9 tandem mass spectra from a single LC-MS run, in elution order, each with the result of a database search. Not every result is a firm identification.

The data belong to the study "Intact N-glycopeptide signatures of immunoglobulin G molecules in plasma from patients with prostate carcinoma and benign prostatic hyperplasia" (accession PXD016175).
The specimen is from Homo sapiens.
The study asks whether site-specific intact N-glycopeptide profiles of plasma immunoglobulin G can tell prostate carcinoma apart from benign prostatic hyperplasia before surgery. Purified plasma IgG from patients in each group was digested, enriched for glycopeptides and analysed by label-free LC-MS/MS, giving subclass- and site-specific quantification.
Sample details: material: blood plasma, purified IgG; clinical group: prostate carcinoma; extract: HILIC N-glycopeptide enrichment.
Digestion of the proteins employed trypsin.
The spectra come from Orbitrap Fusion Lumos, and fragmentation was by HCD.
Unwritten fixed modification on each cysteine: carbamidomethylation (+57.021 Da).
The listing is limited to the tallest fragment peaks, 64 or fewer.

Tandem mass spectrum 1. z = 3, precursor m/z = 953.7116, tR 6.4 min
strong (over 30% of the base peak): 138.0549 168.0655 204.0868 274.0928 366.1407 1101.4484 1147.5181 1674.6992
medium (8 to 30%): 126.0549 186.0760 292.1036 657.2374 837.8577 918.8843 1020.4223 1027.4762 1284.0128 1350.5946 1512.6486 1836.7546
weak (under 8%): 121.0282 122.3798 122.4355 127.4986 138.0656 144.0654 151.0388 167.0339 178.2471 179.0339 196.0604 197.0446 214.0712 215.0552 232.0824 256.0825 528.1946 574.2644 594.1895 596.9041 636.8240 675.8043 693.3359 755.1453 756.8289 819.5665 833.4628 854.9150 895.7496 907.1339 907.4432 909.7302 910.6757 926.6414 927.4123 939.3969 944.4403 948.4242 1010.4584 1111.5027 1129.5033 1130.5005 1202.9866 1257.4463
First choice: unidentified

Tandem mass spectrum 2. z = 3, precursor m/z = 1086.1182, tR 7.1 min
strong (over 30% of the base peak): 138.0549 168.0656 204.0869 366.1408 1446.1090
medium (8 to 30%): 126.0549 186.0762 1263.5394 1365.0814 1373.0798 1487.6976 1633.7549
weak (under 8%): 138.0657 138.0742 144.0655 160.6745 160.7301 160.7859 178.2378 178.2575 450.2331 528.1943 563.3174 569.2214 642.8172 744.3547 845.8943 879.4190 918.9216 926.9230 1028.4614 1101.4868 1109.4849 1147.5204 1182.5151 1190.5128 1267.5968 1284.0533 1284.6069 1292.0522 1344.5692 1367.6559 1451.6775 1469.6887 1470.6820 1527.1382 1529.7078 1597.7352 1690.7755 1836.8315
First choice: YKN[+1971.7189]NSDISSTR
Conf.: 90%
Assigned peaks:
* 138.05 = oxonium HexNAc fragment
* 138.07 = b2-NH3++
* 144.07 = oxonium HexNAc fragment
* 168.07 = oxonium HexNAc-2H2O
* 186.08 = oxonium HexNAc-H2O
* 204.09 = oxonium HexNAc
* 366.14 = oxonium HexHexNAc
* 450.23 = y4
* 528.19 = oxonium Hex2HexNAc
* 563.32 = y5
* 642.82 = Y0++
* 744.35 = Y1++
* 845.89 = Y2++
* 879.42 = y8
* 918.92 = Y2+Fuc++
* 926.92 = Y3++
* 1284.61 = Y0
* 1487.70 = Y1
* 1633.75 = Y1+Fuc
* 1690.78 = Y2
* 1836.83 = Y2+Fuc

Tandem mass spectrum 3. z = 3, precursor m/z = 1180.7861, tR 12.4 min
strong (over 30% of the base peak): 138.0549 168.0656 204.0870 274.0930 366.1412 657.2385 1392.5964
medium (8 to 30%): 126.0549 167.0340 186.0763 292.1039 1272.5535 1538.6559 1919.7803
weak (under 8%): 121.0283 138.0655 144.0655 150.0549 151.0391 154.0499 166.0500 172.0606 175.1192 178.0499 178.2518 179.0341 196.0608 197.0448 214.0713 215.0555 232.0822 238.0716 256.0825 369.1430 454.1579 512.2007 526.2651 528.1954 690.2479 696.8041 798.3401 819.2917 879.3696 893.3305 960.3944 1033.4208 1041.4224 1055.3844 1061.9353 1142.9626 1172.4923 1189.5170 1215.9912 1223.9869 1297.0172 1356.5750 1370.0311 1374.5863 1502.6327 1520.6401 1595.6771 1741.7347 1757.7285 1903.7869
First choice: EEQYN[+2350.8304]STYR
Conf.: 90%
Assigned peaks:
* 138.05 = oxonium HexNAc fragment
* 144.07 = oxonium HexNAc fragment
* 168.07 = oxonium HexNAc-2H2O
* 175.12 = y1
* 186.08 = oxonium HexNAc-H2O
* 204.09 = oxonium HexNAc
* 274.09 = oxonium NeuAc-H2O
* 292.10 = oxonium NeuAc
* 366.14 = oxonium HexHexNAc
* 369.14 = b3-H2O
* 512.20 = oxonium HexHexNAcFuc
* 526.27 = y4
* 528.20 = oxonium Hex2HexNAc
* 657.24 = oxonium HexHexNAcNeuAc
* 696.80 = Y1++
* 798.34 = Y2++
* 879.37 = Y3++
* 960.39 = Y4++
* 1041.42 = Y5++
* 1189.52 = Y0
* 1392.60 = Y1
* 1538.66 = Y1+Fuc
* 1595.68 = Y2
* 1741.73 = Y2+Fuc
* 1757.73 = Y3
* 1919.78 = Y4

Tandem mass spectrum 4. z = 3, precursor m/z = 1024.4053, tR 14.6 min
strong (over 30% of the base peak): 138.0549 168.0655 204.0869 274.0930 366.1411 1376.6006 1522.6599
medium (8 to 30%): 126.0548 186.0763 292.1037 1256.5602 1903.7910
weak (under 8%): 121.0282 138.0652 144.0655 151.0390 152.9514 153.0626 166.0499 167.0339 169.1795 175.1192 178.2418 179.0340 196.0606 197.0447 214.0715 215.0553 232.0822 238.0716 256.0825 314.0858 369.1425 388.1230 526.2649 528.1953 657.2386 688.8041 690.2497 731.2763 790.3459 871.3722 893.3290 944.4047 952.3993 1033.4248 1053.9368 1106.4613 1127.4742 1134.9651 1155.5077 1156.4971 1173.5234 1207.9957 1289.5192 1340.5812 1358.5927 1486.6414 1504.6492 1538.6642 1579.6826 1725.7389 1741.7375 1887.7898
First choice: EEQFN[+1897.6821]STYR
Conf.: 90%
Assigned peaks:
* 138.05 = oxonium HexNAc fragment
* 144.07 = oxonium HexNAc fragment
* 168.07 = oxonium HexNAc-2H2O
* 175.12 = y1
* 186.08 = oxonium HexNAc-H2O
* 204.09 = oxonium HexNAc
* 274.09 = oxonium NeuAc-H2O
* 292.10 = oxonium NeuAc
* 366.14 = oxonium HexHexNAc
* 369.14 = b3-H2O
* 526.26 = y4
* 528.20 = oxonium Hex2HexNAc
* 657.24 = oxonium HexHexNAcNeuAc
* 688.80 = Y1++
* 790.35 = Y2++
* 871.37 = Y3++
* 952.40 = Y4++
* 1033.42 = Y5++
* 1173.52 = Y0
* 1376.60 = Y1
* 1522.66 = Y1+Fuc
* 1579.68 = Y2
* 1725.74 = Y2+Fuc
* 1741.74 = Y3
* 1903.79 = Y4

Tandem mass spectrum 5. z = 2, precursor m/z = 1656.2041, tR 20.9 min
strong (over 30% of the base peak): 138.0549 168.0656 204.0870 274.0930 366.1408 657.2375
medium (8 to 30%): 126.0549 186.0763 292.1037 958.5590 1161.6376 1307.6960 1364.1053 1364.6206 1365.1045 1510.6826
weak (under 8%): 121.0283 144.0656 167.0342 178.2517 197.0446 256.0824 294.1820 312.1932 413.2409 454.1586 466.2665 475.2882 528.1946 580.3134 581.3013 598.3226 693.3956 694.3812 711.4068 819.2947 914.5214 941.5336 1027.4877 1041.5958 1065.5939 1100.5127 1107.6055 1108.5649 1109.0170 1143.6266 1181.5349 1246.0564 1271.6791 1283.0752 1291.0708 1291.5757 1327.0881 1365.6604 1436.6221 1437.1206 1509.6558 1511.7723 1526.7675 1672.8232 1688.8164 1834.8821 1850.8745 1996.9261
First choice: TPLTAN[+2350.8304]ITK with an M+2 precursor
Conf.: 90%
Assigned peaks:
* 138.05 = oxonium HexNAc fragment
* 144.07 = oxonium HexNAc fragment
* 168.07 = oxonium HexNAc-2H2O
* 186.08 = oxonium HexNAc-H2O
* 204.09 = oxonium HexNAc
* 274.09 = oxonium NeuAc-H2O
* 292.10 = oxonium NeuAc
* 294.18 = b3-H2O
* 312.19 = b3
* 366.14 = oxonium HexHexNAc
* 413.24 = b4
* 466.27 = b5-H2O
* 475.29 = y4
* 528.19 = oxonium Hex2HexNAc
* 580.31 = b6-H2O
* 581.30 = b6-NH3
* 598.32 = b6
* 657.24 = oxonium HexHexNAcNeuAc
* 693.40 = b7-H2O
* 694.38 = b7-NH3
* 711.41 = b7
* 958.56 = Y0
* 1161.64 = Y1
* 1307.70 = Y1+Fuc
* 1526.77 = Y3
* 1688.82 = Y4
* 1850.87 = Y5

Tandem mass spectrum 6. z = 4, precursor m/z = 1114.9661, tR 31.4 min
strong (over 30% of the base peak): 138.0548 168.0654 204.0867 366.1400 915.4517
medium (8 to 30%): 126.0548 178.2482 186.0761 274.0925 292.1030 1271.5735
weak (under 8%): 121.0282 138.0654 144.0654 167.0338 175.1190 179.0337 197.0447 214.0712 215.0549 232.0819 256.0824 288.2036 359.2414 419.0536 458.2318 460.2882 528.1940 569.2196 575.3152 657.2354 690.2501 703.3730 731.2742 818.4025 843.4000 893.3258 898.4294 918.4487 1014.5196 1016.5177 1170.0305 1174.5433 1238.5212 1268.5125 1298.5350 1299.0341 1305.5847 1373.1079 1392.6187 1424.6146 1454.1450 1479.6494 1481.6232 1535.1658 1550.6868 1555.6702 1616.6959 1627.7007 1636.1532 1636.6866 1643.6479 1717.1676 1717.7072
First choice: GLTFQQN[+2116.7564]ASSMCVPDQDTAIR with an M+1 precursor
Conf.: 90%
Assigned peaks:
* 138.05 = oxonium HexNAc fragment
* 144.07 = oxonium HexNAc fragment
* 168.07 = oxonium HexNAc-2H2O
* 175.12 = y1
* 186.08 = oxonium HexNAc-H2O
* 204.09 = oxonium HexNAc
* 274.09 = oxonium NeuAc-H2O
* 288.20 = y2
* 292.10 = oxonium NeuAc
* 359.24 = y3
* 366.14 = oxonium HexHexNAc
* 458.23 = y8++
* 460.29 = y4
* 528.19 = oxonium Hex2HexNAc
* 575.32 = y5
* 657.24 = oxonium HexHexNAcNeuAc
* 703.37 = y6
* 818.40 = y7
* 843.40 = b8-NH3
* 898.43 = y8-NH3
* 915.45 = y8
* 1014.52 = y9
* 1170.03 = Y0++
* 1174.54 = y10
* 1271.57 = Y1++
* 1305.58 = y11
* 1373.11 = Y2++
* 1392.62 = y12
* 1424.61 = b13
* 1454.15 = Y3++
* 1479.65 = y13
* 1535.17 = Y4++
* 1550.69 = y14
* 1636.69 = b15

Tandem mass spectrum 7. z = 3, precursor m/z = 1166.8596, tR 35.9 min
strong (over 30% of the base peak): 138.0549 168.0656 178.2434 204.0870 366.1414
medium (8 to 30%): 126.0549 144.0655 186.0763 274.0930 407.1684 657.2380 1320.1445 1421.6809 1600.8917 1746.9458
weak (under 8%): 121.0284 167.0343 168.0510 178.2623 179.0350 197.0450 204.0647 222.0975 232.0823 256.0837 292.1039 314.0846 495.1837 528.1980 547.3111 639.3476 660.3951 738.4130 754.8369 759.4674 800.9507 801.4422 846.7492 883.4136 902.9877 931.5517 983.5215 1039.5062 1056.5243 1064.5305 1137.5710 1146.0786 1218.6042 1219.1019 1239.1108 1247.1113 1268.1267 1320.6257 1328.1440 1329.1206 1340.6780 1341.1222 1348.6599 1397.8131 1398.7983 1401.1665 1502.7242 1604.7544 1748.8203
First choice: VPGN[+2100.7615]VTAVLGETLK
Conf.: 90%
Assigned peaks:
* 138.05 = oxonium HexNAc fragment
* 144.07 = oxonium HexNAc fragment
* 168.07 = oxonium HexNAc-2H2O
* 186.08 = oxonium HexNAc-H2O
* 204.09 = oxonium HexNAc
* 274.09 = oxonium NeuAc-H2O
* 292.10 = oxonium NeuAc
* 366.14 = oxonium HexHexNAc
* 528.20 = oxonium Hex2HexNAc
* 547.31 = y5
* 639.35 = b7
* 657.24 = oxonium HexHexNAcNeuAc
* 660.40 = y6
* 738.41 = b8
* 759.47 = y7
* 800.95 = Y1++
* 931.55 = y9
* 983.52 = Y3++
* 1064.53 = Y4++
* 1397.81 = Y0
* 1600.89 = Y1
* 1746.95 = Y1+Fuc

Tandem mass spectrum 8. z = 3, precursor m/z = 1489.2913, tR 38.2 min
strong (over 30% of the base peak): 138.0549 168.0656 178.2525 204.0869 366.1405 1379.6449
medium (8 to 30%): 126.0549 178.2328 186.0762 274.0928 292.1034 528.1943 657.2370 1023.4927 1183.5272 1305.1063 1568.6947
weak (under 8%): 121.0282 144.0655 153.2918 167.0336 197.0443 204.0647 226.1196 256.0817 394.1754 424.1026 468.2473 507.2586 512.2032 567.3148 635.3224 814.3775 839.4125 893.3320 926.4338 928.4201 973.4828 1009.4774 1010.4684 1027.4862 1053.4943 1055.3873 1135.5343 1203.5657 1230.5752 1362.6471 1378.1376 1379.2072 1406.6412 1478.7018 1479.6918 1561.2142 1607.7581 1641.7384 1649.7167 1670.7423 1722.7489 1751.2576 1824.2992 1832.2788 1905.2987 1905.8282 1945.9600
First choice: N[+2059.7349]VSCPQLEVPVCPSGFQLSCK
Conf.: 90%
Assigned peaks:
* 138.05 = oxonium HexNAc fragment
* 144.07 = oxonium HexNAc fragment
* 168.07 = oxonium HexNAc-2H2O
* 186.08 = oxonium HexNAc-H2O
* 204.09 = oxonium HexNAc
* 226.12 = int PQ
* 274.09 = oxonium NeuAc-H2O
* 292.10 = oxonium NeuAc
* 366.14 = oxonium HexHexNAc
* 394.18 = y3
* 468.25 = int PQLE
* 507.26 = y4
* 512.20 = oxonium HexHexNAcFuc
* 528.19 = oxonium Hex2HexNAc
* 567.31 = int PQLEV
* 635.32 = y5
* 657.24 = oxonium HexHexNAcNeuAc
* 839.41 = y7
* 926.43 = y8
* 928.42 = b8
* 973.48 = y17++
* 1009.48 = b9-H2O
* 1010.47 = b9-NH3
* 1023.49 = y9
* 1027.49 = b9
* 1053.49 = y18++
* 1183.53 = y10
* 1203.57 = Y0++
* 1305.11 = Y1++
* 1378.14 = Y1+Fuc++
* 1379.64 = y12
* 1406.64 = Y2++
* 1478.70 = y13
* 1479.69 = Y2+Fuc++
* 1568.69 = Y4++
* 1607.76 = y14
* 1649.72 = Y5++
* 1945.96 = y17

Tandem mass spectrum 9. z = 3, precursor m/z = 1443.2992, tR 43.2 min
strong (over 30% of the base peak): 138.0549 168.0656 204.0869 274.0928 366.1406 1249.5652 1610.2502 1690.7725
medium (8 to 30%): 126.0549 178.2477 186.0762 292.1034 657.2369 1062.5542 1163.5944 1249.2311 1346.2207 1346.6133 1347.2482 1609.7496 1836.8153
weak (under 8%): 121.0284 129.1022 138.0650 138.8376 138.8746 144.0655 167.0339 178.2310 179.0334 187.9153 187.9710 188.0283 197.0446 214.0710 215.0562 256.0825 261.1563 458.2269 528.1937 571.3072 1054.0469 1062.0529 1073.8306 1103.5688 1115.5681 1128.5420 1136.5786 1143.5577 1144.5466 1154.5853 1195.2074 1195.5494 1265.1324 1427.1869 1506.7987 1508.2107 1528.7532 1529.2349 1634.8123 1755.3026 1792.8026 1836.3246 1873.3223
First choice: VDKDLQSLEDILHQVEN[+2204.7724]K
Conf.: 90%
Assigned peaks:
* 129.10 = y1-H2O
* 138.05 = oxonium HexNAc fragment
* 144.07 = oxonium HexNAc fragment
* 168.07 = oxonium HexNAc-2H2O
* 186.08 = oxonium HexNAc-H2O
* 204.09 = oxonium HexNAc
* 261.16 = y2
* 274.09 = oxonium NeuAc-H2O
* 292.10 = oxonium NeuAc
* 366.14 = oxonium HexHexNAc
* 458.23 = b4
* 528.19 = oxonium Hex2HexNAc
* 571.31 = b5
* 657.24 = oxonium HexHexNAcNeuAc
* 1062.05 = Y0++
* 1062.55 = Y0++ M+1
* 1115.57 = a10
* 1143.56 = b10
* 1163.59 = Y1++
* 1265.13 = Y2++
* 1427.19 = Y4++
* 1506.80 = b13
* 1508.21 = Y5++
* 1634.81 = b14